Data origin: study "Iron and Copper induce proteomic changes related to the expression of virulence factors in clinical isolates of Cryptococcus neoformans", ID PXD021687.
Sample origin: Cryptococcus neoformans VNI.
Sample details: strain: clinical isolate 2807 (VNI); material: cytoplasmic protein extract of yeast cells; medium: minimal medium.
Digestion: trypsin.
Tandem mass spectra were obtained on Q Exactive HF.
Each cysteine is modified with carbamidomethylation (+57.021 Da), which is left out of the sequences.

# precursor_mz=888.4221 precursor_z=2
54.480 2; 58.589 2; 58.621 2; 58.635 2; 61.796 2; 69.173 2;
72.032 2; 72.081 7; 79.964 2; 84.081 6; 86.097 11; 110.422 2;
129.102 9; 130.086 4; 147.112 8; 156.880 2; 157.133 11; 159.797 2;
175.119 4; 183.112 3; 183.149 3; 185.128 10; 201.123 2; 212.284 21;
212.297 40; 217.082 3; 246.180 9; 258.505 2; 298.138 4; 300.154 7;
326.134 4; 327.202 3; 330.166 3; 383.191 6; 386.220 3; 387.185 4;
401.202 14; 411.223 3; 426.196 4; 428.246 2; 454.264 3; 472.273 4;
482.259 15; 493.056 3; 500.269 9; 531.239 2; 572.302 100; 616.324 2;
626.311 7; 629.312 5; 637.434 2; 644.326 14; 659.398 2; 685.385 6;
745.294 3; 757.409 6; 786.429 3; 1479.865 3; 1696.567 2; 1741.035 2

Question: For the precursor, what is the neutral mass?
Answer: The calculation (m/z − 1.00728) × 2 returns 1774.830 Da.

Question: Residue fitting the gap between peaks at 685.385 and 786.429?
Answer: The step is 101.044; threonine (T) has residue mass 101.048 and matches it.

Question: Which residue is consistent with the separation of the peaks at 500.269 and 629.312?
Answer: Between the peaks lies a gap of 129.043, matching glutamate (E), for which the residue mass is 129.043.

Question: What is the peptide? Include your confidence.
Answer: ALDTVEDDMTIPNDVK
Posterior probability: 0.99

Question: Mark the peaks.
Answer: 72.081 (Imm-V) | 84.081 (Imm-K-17) | 86.097 (Imm-L/I) | 129.102 (y1-18) | 130.086 (y1-17) | 147.112 (y1) | 157.133 (a2) | 183.112 (TV-18 internal) | 185.128 (b2) | 201.123 (TV internal) | 217.082 (DT internal) | 246.180 (y2) | 300.154 (b3) | 330.166 (LDT internal) | 383.191 (b4-18) | 401.202 (b4) | 426.196 (PNDV internal) | 472.273 (a5) | 482.259 (b5-18) | 500.269 (b5) | 572.302 (y5) | 629.312 (b6) | 685.385 (y6) | 786.429 (y7)

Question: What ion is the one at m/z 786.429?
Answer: That peak, m/z 786.429, is y7: the last 7 residues (TIPNDVK), charge 1+.

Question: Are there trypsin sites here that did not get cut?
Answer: No site was missed.

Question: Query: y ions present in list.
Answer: y1, y2, y5, y6 and y7.

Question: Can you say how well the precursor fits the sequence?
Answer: Calc. m/z 888.4220, error +0.1 ppm.